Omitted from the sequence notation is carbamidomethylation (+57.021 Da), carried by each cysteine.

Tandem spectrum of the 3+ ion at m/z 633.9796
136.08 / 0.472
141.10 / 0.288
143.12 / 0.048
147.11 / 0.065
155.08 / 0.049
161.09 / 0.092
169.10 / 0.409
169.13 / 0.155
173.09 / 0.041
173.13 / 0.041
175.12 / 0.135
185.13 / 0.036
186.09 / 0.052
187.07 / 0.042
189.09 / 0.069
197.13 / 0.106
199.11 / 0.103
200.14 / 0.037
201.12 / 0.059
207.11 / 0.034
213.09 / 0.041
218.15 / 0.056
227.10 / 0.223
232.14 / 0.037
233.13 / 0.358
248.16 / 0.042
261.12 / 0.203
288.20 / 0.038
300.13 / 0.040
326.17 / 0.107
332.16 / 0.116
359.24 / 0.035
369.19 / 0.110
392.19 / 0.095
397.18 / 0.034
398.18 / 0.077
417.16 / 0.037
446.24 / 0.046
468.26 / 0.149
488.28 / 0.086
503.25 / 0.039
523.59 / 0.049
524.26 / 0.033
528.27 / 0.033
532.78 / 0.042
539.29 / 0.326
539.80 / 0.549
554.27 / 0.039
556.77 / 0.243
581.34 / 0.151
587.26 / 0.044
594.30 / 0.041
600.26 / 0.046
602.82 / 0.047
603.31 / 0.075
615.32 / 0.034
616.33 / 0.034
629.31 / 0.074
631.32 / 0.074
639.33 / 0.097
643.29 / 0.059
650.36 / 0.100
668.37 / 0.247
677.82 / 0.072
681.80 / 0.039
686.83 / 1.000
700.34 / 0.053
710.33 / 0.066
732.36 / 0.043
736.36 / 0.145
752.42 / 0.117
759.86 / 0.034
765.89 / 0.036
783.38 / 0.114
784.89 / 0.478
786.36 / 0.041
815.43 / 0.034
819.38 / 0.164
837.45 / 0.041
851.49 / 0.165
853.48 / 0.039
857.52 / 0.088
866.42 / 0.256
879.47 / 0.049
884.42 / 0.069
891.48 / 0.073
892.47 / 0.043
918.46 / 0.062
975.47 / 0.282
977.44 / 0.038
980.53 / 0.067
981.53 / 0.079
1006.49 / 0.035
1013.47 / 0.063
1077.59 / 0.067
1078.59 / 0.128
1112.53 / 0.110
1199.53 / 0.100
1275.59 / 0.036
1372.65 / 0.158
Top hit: APYPVPYHGVSEEDALR
Conf.: confident
Share of listed intensity explained: 51% | Bond coverage: 13 of 16 | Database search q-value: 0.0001
Marked peaks: {"686.83": "y12++", "784.89": "y14++", "136.08": "immonium Y", "169.10": "b2", "233.13": "internal-PY-CO", "141.10": "a2", "975.47": "y9", "866.42": "y15++", "556.77": "y10++", "261.12": "internal-PY", "819.38": "y7", "1372.65": "y12", "169.13": "internal-PV-CO", "736.36": "y13++", "175.12": "y1", "332.16": "b3", "1112.53": "y10", "197.13": "internal-PV", "398.18": "internal-PYH", "603.31": "y5", "677.82": "y12-H2O++", "918.46": "y8", "523.59": "y14+++", "187.07": "internal-DA", "594.30": "internal-PVPYH", "554.27": "internal-PYHGV", "288.20": "y2", "185.13": "internal-AL", "1275.59": "y11", "359.24": "y3"}

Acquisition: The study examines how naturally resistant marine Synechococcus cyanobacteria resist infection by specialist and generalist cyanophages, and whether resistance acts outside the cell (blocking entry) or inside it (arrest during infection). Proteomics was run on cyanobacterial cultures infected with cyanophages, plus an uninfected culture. Sample details: organism: Synechococcus; treatment: cyanophage infection. The proteins had been digested by trypsin. MS instrument: Q Exactive | fragmentation: HCD.